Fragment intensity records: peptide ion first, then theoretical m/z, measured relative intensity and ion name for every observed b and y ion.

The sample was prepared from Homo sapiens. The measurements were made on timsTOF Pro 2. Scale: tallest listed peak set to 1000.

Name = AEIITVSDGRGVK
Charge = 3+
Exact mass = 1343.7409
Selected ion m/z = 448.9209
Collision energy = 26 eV
Product m/z  Height  ion
359.696  412  y7 2+
409.230  657  y8 2+
459.754  524  y9 2+
516.325  485  y5
528.303  309  b5
550.291  853  b11 2+
631.352  333  y6
637.359  701  y12 2+
718.384  1000  y7
817.453  671  y8
918.500  485  y9
1031.584  162  y10

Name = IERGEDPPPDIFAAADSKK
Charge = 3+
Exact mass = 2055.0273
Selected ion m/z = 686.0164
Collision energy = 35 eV
Product m/z  Height  ion
362.240  620  y3
399.193  859  b7 2+
447.719  837  b8 2+
477.267  353  y4
548.304  554  y5
553.759  554  b10 2+
585.299  690  b5
610.301  228  b11 2+
619.341  598  y6
630.335  951  y12 2+
678.862  717  y13 2+
683.836  462  b12 2+
690.378  696  y7
700.326  1000  b6
797.379  587  b7
837.446  810  y8
950.531  342  y9
1106.511  565  b10
1162.610  375  y11
1219.595  272  b11
1259.663  293  y12
1437.701  408  b13

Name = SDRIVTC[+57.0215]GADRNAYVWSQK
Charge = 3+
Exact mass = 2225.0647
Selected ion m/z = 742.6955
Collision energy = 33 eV
Product m/z  Height  ion
362.203  778  y3
445.213  1000  b8 2+
548.283  397  y4
571.320  532  b5
616.296  603  b11 2+
673.318  619  b12 2+
790.368  119  b14 2+
828.383  825  y14 2+
839.902  532  b15 2+
877.918  683  y15 2+
932.942  825  b16 2+
934.460  206  y16 2+
976.458  707  b17 2+
1040.487  667  b18 2+
1075.484  587  b10

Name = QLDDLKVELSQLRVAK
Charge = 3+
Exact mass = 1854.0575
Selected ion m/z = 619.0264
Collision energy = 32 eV
Product m/z  Height  ion
242.150  505  b2
357.735  170  y6 2+
401.251  594  y7 2+
457.793  538  y8 2+
471.251  429  b8 2+
473.319  335  y4
522.314  562  y9 2+
571.848  1000  y10 2+
585.288  500  b5
586.404  283  y5
635.896  962  y11 2+
691.880  514  b12 2+
692.438  458  y12 2+
713.383  325  b6
714.462  505  y6
749.951  599  y13 2+
769.930  245  b13 2+
801.494  722  y7
807.465  665  y14 2+
812.451  250  b7
819.465  335  b14 2+
854.983  283  b15 2+
864.007  576  y15 2+
914.578  212  y8
1043.621  325  y9
1054.578  307  b9
1142.689  363  y10
1270.784  562  y11

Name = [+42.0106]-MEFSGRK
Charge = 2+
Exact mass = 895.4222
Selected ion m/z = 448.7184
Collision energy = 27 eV
Product m/z  Height  ion
303.101  864  b2
360.235  1000  y3
447.267  803  y4
594.336  826  y5
723.378  553  y6
750.324  417  b6

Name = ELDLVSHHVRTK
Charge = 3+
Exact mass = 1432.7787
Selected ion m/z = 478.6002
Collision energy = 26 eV
Product m/z  Height  ion
320.698  315  y5 2+
358.161  61  b3
389.228  89  y6 2+
404.262  190  y3
432.744  208  y7 2+
471.245  184  b4
482.278  983  y8 2+
503.330  146  y4
538.820  462  y9 2+
596.333  1000  y10 2+
640.389  389  y5
652.875  111  y11 2+
657.345  137  b6
777.448  166  y6
864.480  321  y7
963.548  124  y8
1076.632  57  y9

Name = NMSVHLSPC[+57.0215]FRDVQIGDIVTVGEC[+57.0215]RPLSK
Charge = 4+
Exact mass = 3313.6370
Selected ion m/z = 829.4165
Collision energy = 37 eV
Product m/z  Height  ion
234.145  442  y2
246.091  454  b2
285.129  312  b5 2+
333.123  223  b3
380.710  342  y6 2+
432.191  335  b4
444.282  369  y4
473.742  423  y8 2+
523.277  1000  y9 2+
569.250  519  b5
573.800  996  y10 2+
600.383  304  y5
623.335  500  y11 2+
679.877  481  y12 2+
682.334  584  b6
737.390  231  y13 2+
760.413  312  y6
765.901  792  y14 2+
769.366  338  b7
822.443  296  y15 2+
836.390  473  b14 2+
889.456  350  y7
892.932  238  b15 2+
936.006  473  y17 2+
946.477  450  y8
978.956  804  b17 2+
993.520  338  y18 2+
1035.498  492  b18 2+
1045.546  169  y9
1085.033  415  b19 2+
1135.556  335  b20 2+
1145.105  177  y20 2+
1146.594  477  y10
1173.518  223  b10
1245.662  88  y11
1273.646  392  y22 2+

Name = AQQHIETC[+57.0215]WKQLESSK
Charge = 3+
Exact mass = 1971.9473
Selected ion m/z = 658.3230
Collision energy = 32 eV
Product m/z  Height  ion
450.219  557  y4
503.272  1000  y8 2+
563.304  521  y5
583.287  829  y9 2+
691.362  357  y6
698.332  971  y11 2+
707.347  400  b6
808.395  607  b7
823.404  850  y13 2+
887.433  671  y14 2+

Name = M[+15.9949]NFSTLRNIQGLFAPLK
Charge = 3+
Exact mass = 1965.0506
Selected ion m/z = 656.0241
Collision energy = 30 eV
Product m/z  Height  ion
409.154  355  b3
490.735  674  b8 2+
547.277  692  b9 2+
611.306  1000  b10 2+
735.943  582  y13 2+
745.461  523  y7
779.459  599  y14 2+
852.993  424  y15 2+
873.519  262  y8
910.015  622  y16 2+

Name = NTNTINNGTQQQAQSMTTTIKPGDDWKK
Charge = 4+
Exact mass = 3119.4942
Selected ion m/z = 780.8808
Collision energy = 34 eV
Product m/z  Height  ion
431.188  564  b4
461.287  344  y3
487.259  507  y8 2+
544.273  450  b5
644.848  282  y11 2+
658.315  311  b6
695.372  387  y12 2+
760.893  287  y13 2+
772.358  48  b7
804.409  727  y14 2+
829.380  498  b8
845.415  579  y7
868.438  1000  y15 2+
903.956  813  y16 2+
930.428  53  b9
967.986  325  y17 2+
973.510  163  y8
1032.015  416  y18 2+
1058.486  306  b10
1096.044  364  y19 2+
1146.568  555  y20 2+
1186.545  474  b11
1385.640  244  b13